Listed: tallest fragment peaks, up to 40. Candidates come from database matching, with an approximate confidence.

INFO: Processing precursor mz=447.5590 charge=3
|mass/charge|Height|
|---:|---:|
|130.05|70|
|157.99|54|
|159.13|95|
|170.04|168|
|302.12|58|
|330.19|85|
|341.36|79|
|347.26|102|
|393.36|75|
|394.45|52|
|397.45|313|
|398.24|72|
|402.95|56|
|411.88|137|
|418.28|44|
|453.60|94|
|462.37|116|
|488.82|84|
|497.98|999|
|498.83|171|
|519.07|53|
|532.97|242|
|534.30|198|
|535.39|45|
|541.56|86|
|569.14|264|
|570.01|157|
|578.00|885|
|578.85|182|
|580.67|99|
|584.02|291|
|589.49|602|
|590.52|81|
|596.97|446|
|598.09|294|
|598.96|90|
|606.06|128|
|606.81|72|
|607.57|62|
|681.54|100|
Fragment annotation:
159.13  Imm-W
341.36  y5++
347.26  b2+
397.45  y3+
418.28  b3+
453.60  y7-H2O++
462.37  y7++
497.98  y8++
534.30  y4+
535.39  y4+ isotope
541.56  b8++
569.14  y9-H2O++
578.00  y9++
681.54  y5+
Suggested sequence: WC[Carbamidomethyl]AEIFHHLK
Probability: 0.99
Mass error: +4.2 ppm
Intensity explained: 47%
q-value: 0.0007
Residues the ladder does not order: E4-I5, L9-K10

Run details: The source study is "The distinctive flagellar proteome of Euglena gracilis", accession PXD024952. Species sampled: Euglena gracilis. Conditions of this sample: strain: Z1; medium: Hutner's medium; material: flagellar fraction. Cleavage enzyme: trypsin. Mass spectrometer LTQ Orbitrap Velos, fragmentation CID. MS2 resolution: low (0.5 m/z tolerance).